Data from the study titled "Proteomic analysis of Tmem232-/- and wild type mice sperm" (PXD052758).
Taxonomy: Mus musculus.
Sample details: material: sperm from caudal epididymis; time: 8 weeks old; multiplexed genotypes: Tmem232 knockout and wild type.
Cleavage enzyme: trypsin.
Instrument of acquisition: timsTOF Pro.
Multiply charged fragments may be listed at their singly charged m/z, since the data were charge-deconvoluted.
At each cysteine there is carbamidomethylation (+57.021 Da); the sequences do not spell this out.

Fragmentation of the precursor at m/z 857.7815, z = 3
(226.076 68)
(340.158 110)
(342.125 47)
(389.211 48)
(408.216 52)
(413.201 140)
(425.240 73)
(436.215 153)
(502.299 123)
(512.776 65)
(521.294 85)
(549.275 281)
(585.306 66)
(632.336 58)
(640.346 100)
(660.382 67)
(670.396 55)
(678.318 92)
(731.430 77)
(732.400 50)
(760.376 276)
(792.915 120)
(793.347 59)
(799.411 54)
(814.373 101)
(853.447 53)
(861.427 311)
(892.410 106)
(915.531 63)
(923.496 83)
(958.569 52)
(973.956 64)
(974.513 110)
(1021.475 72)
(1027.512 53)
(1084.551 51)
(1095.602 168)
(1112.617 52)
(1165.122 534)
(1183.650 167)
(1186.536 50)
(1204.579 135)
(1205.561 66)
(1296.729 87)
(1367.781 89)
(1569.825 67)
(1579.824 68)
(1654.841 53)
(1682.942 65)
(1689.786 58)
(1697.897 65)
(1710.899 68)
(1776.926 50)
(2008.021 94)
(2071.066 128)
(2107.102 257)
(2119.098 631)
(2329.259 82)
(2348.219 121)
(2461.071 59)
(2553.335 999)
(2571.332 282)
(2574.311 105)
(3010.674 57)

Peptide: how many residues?
A total of 24 residues.

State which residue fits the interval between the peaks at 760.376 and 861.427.
Between the peaks lies a gap of 101.051, matching threonine (T), for which the residue mass is 101.048.

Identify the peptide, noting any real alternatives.
1. QNPLPILHGAAALADDLTEELQNK - very high

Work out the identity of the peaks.
2119.098 y20 | 1165.122 y22^2 | 861.427 y7 | 2571.332 p | 760.376 y6 | 1095.602 b11-17 | 1183.650 b12 | 436.215 b4-17 | 1204.579 y10 | 502.299 y4 | 340.158 b3 | 974.513 y8 | 1367.781 b14 | 1296.729 b13 | 521.294 b10^2 | 2329.259 y22 | 1579.824 b16-18 | 1710.899 b17 | 512.776 b10-17^2 | 799.411 b16^2 | 1112.617 b11 | 1186.536 y10-18 | 389.211 y3

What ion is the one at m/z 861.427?
That's y7 at m/z 861.427, in other words the last 7 residues (TEELQNK), charge 1+.

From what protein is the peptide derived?
MAGUK p55 subfamily member 7 (Mpp7, Q8BVD5), residues 63 to 86.

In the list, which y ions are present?
y3, y4, y6, y7, y8, y10, y20 and y22.